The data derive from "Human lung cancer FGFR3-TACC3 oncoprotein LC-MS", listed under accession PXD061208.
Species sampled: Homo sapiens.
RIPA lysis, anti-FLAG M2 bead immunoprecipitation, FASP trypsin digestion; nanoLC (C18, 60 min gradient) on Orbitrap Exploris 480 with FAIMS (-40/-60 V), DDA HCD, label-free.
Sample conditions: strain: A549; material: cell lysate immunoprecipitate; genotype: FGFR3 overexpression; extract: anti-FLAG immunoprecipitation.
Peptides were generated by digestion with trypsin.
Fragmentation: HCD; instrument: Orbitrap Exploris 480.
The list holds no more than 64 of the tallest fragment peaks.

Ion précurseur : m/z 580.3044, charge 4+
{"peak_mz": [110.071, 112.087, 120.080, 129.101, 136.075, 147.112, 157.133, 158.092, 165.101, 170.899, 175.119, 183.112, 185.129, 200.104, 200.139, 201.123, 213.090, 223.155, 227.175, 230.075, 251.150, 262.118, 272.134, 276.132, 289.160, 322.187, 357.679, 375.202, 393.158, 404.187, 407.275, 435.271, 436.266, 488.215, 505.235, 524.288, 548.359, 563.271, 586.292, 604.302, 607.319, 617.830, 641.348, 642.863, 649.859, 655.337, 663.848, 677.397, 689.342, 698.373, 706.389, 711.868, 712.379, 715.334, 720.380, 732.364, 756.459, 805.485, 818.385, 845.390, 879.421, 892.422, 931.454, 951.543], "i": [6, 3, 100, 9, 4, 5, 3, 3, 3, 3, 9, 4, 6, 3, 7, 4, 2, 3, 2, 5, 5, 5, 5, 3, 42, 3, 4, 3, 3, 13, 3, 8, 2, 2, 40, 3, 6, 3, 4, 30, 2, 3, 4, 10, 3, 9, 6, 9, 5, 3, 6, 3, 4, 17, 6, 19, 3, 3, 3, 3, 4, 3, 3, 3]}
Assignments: {"175.119": "y1", "289.160": "y2", "404.187": "y3", "505.235": "y4", "604.302": "y5", "732.364": "y6", "879.421": "y7", "185.129": "b2", "435.271": "b4", "548.359": "b5", "677.397": "b6", "805.485": "b7", "663.848": "b11(2+)", "720.380": "b12(2+)", "158.092": "y1-NH3", "272.134": "y2-NH3", "488.215": "y4-NH3", "586.292": "y5-H2O", "715.334": "y6-NH3", "357.679": "y6-H2O(2+)", "524.288": "b9-H2O(2+)", "655.337": "b11-NH3(2+)", "711.868": "b12-NH3(2+)", "157.133": "a2", "407.275": "a4", "183.112": "internal VT-H2O", "201.123": "internal VT", "223.155": "internal LH-CO", "230.075": "internal DN", "251.150": "internal LH", "262.118": "internal FN", "276.132": "internal FQ", "322.187": "internal ALH", "375.202": "internal FNL", "393.158": "internal MFN", "110.071": "immonium H", "112.087": "immonium R-NH3", "120.080": "immonium F"}
Best hit: IALHIEKEMFNLFQVTDNR
Match probability: 99%
Chemical formula: C104H164N28O30S; Share of listed intensity explained: 80%; Bonds covered: 13 of 18; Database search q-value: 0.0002; Protein: Death-inducer obliterator 1 (DIDO1, Q9BTC0); Location: 702-720; Residues the ladder does not order: I1-A2, L3-H4, E8-N11